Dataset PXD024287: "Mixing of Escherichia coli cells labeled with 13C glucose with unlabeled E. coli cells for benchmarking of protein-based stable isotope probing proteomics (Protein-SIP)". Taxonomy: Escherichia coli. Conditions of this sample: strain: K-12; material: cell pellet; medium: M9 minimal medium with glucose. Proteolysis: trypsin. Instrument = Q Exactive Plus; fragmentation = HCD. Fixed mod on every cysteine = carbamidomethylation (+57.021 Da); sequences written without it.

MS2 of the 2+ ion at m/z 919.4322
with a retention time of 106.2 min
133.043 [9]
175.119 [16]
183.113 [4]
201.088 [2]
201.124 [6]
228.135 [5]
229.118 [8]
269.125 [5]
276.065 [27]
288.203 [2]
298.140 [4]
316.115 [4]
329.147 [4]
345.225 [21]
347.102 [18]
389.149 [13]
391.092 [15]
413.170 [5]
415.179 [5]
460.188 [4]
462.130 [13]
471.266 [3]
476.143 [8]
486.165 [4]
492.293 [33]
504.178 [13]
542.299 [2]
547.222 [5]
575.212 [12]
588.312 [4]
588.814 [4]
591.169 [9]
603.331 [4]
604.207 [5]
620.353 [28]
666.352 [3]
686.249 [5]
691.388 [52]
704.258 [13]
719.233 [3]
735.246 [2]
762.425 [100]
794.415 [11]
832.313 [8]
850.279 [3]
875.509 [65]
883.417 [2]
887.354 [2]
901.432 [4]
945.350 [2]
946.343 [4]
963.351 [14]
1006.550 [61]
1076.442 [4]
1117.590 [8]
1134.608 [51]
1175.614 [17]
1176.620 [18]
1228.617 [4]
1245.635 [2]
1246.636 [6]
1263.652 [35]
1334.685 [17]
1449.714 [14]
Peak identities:
175.119: y1
288.203: y2
345.225: y3
492.293: y4
620.353: y5
691.388: y6
762.425: y7
875.509: y8
1006.550: y9
1134.608: y10
1263.652: y11
1334.685: y12
1449.714: y13
229.118: b2
389.149: b3
504.178: b4
575.212: b5
704.258: b6
832.313: b7
963.351: b8
1076.442: b9
603.331: y5-NH3
1117.590: y10-NH3
1245.635: y11-H2O
486.165: b4-H2O
686.249: b6-H2O
945.350: b8-H2O
201.124: a2
201.088: int(AE)
276.065: int(DC)
316.115: int(DAE)
329.147: int(AEQ)
347.102: int(CDA)
391.092: int(DCD)
460.188: int(AEQM)
462.130: int(DCDA)
476.143: int(CDAE)
133.043: immonium C(cam)
Matches:
#1 LDCDAEQMIAAQFGLR [0.99]
Modified residues: only the fixed ones | Mass error: -0.0 ppm | Explained intensity: 84% | Cleavages seen: 14 of 15 | Species: Escherichia coli | Residues the ladder does not order: L1-D2